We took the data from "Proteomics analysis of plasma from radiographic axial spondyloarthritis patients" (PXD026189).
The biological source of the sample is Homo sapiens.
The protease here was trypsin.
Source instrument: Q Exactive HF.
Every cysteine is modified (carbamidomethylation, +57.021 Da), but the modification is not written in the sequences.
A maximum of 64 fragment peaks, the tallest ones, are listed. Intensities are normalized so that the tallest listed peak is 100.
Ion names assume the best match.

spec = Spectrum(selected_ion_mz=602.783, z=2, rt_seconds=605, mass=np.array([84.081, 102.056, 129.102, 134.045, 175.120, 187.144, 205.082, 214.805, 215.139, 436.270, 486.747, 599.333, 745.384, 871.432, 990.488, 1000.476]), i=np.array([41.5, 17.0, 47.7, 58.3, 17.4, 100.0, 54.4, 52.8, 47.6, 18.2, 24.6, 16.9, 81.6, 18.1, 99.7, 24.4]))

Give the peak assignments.
84.081 (imm K-17) | 102.056 (imm E) | 134.045 (y1) | 205.082 (y2) | 436.270 (b4) | 599.333 (b5) | 871.432 (b8) | 1000.476 (b9)

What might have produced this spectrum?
{"KGHIYQGSEAD": 0.99}

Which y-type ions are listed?
y1 and y2.

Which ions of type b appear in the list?
b4, b5, b8 and b9.

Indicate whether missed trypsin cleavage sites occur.
1 missed: after K1.

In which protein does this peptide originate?
Complement C1q subcomponent subunit A (C1QA, P02745), residues 223 to 233.